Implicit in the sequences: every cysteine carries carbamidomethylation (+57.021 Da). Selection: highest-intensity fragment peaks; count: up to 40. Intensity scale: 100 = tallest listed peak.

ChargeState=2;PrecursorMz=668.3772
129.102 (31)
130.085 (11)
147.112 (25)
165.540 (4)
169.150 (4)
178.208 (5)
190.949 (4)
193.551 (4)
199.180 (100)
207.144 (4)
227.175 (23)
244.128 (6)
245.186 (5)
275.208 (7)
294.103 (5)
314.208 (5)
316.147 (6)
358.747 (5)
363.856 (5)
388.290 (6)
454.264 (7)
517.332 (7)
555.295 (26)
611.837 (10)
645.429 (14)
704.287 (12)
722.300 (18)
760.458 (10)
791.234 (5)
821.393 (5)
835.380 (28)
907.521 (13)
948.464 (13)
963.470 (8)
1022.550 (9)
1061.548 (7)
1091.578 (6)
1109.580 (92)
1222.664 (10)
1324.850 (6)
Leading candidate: IISDFDKEIKK
Estimated probability: 0.99
Other possibilities: none in contention
Molecular formula: C61H102N14O19; Monoisotopic mass: 1334.7446 Da; Explained intensity: 78%; Bond coverage: 10 of 10; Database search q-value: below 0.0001; Taxon: Flavobacterium johnsoniae
Matched peaks: y1-H2O at 129.102, y1-NH3 at 130.085, y1 at 147.112, a2 at 199.180, b2 at 227.175, internal-DK at 244.128, y2 at 275.208, b3 at 314.208, internal-ISD at 316.147, y3 at 388.290, y7^2 at 454.264, y4 at 517.332, y9^2 at 555.295, y10^2 at 611.837, y5 at 645.429, y6 at 760.458, y7 at 907.521, b8 at 948.464, y8 at 1022.550, b9 at 1061.548, y9-H2O at 1091.578, y9 at 1109.580, y10 at 1222.664

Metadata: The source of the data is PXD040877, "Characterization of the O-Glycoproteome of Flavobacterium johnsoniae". The sample was taken from Flavobacterium johnsoniae UW101. Sample conditions: strain: UW101; extract: SDS-PAGE gel bands, trypsin digest. The digesting enzyme was trypsin. Instrument = Orbitrap Fusion Lumos.